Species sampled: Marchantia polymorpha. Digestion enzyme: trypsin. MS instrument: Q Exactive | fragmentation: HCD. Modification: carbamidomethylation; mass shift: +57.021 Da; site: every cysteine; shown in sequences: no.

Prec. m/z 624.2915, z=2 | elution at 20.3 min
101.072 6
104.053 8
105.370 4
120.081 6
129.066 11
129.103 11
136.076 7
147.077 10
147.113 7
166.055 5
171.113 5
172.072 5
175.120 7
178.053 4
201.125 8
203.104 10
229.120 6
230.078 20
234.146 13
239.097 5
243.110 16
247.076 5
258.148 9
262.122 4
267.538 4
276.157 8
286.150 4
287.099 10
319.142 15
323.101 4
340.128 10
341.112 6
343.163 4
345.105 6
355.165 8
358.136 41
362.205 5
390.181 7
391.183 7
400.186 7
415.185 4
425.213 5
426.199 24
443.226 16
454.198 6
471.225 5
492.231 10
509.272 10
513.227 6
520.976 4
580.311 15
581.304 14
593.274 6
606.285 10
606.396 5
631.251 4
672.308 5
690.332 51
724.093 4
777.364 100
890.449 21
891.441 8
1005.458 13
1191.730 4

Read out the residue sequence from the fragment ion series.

Precursor m/z 624.2915 at 2+ works out to 1246.568 Da neutral mass.

From a start of water plus a proton (19.018), the y ions read from the C-terminal end:
y1 147.113: +128.095 = K
y2 276.157: +129.044 = E
y3 391.183: +115.026 = D
y4 492.231: +101.048 = T
y5 593.274: +101.043 = T
y6 690.332: +97.058 = P
y7 777.364: +87.032 = S
y8 890.449: +113.085 = L/I
Whole peptide (MH+) minus the last y ion: 357.13 = a stretch that the mass alone does not identify

b series, N-terminal residue first, counted from a proton (1.007):
b(n) 129.066: +128.059 = possibly Q, or A + G
b(n) 243.110: +114.044 = N
b(n) 358.136: +115.026 = D
b(n) 471.225: +113.089 = L/I

From these steps alone: <gap 128.059>NDLSPTTDEK. L stands for leucine or isoleucine, which have the same mass.

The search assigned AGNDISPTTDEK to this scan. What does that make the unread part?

Gap 128.059 -> AG (128.059)
The whole peptide comes to 1246.568 Da, against 1246.568 measured.

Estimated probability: 99%
Ions assigned: y1 +K = 147.113 | y2 +E = 276.157 | y3 +D = 391.183 | y4 +T = 492.231 | y5 +T = 593.274 | y6 +P = 690.332 | y7 +S = 777.364 | y8 +I = 890.449 | b2 +AG = 129.066 | b3 +N = 243.110 | b4 +D = 358.136 | b5 +I = 471.225 | y1-H2O = 129.103 | y2-H2O = 258.148 | b4-H2O = 340.128 | b4-NH3 = 341.112 | b5-NH3 = 454.198 | a2 = 101.072 | a5 = 443.226 | int GN = 172.072 | int IS = 201.125 | int TT = 203.104 | int DI = 229.120 | int ND = 230.078 | int GND = 287.099 | int NDI = 343.163 | int GNDI = 400.186 | int PTTD = 415.185